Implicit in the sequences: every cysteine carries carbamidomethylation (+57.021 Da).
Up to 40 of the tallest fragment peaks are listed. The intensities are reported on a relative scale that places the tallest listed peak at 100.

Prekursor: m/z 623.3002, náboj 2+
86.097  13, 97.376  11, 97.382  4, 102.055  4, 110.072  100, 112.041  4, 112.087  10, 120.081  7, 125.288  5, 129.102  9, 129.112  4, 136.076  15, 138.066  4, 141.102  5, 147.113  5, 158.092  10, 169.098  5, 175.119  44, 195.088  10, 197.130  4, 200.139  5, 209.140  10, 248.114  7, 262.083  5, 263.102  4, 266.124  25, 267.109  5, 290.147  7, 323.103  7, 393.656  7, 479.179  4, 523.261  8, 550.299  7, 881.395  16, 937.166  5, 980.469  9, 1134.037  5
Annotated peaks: y1 at 175.119 | y4 at 550.299 | y7 at 881.395 | y8 at 980.469 | b3 at 266.124 | y1-17 at 158.092 | b3-18 at 248.114 | int(GH) at 195.088 | int(DF) at 263.102 | int(DTDF) at 479.179 | imm E at 102.055 | imm H at 110.072 | imm R-17 at 112.087 | imm F at 120.081 | imm R at 129.112
Best match: AGHVDTDFVER
Estimated probability: 0.80

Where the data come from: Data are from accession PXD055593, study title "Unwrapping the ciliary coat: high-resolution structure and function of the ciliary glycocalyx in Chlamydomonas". Derived from Chlamydomonas reinhardtii. Experimental condition: strain: M32; genotype: wild type; material: isolated cilia. Digestion of the proteins employed trypsin. Instrument used: Q Exactive HF. Fragmentation used: HCD.